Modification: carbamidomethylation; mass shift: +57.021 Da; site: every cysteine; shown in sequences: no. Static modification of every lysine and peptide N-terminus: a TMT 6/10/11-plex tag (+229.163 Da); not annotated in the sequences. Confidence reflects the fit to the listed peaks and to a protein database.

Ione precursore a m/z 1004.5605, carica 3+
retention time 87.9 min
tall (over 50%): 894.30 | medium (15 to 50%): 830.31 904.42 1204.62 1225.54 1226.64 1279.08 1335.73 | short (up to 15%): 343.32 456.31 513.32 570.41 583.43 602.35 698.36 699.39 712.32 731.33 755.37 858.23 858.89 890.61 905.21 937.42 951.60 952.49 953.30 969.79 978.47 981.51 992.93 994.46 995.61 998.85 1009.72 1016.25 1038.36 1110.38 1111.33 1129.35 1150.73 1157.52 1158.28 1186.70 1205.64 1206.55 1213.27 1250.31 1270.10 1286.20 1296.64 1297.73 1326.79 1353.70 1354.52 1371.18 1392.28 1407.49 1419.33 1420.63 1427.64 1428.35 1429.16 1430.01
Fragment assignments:
712.32 → y7
937.42 → y9
994.46 → y10
1204.62 → y12
830.31 → y14^2
858.89 → y15^2
894.30 → y16^2
951.60 → y17^2
1016.25 → y18^2
1157.52 → y21^2
1279.08 → y24^2
456.31 → b2
570.41 → b4
698.36 → b5
755.37 → b6
981.51 → b8
1110.38 → b9
1225.54 → b10
1296.64 → b11
1353.70 → b12
904.42 → b14^2
1009.72 → b16^2
1150.73 → b19^2
1419.33 → b25^2
1250.31 → y23^2 or b21^2
699.39 → b5+i
995.61 → y10+i
1111.33 → b9+i
1205.64 → y12+i
1226.64 → b10+i
1297.73 → b11+i
1354.52 → b12+i
Match: LLGGQGPEEDAGPKPLGPQAQAVAPR (secure)
Modifications: only the fixed ones
Chemical formula: C127[13C]8H221N35[15N]2O40
Monoisotopic mass: 3010.6606 Da
Precursor mass error: -0.3 ppm
Share of listed intensity explained: 65%
Backbone bonds with an ion: 14 of 25
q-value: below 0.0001
Source protein: A-type potassium channel modulatory protein DPP6 (Dpp6, E9PWX1)
Species: Mus musculus
Precursor neutral mass: 3010.660 Da

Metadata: The sample derives from Mus musculus. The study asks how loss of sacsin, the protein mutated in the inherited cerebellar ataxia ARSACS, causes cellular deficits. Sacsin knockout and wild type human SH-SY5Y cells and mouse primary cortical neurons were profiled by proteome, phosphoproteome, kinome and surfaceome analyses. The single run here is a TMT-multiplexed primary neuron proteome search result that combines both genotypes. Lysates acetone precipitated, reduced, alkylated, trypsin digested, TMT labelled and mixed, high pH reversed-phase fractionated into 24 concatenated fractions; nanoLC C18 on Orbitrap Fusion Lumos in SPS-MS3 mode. Enzymatic digestion was performed using trypsin. The technique used to fragment the peptides was CID. Low-resolution MS/MS; allow 0.5 m/z on fragment masses.